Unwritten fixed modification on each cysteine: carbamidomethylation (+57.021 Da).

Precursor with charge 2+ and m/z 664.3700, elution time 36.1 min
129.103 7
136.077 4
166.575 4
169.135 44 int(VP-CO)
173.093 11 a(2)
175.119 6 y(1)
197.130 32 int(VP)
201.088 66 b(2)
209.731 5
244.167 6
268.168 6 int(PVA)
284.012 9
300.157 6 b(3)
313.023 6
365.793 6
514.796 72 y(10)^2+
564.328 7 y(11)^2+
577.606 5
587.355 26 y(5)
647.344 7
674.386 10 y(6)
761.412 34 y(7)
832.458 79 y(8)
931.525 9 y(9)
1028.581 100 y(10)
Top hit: AEVPVASSPITTR
Assignment confidence: 99%
Share of listed intensity explained: 90%
Backbone bonds with an ion: 8 of 12

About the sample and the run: Derived from Homo sapiens. Fragmentation = HCD.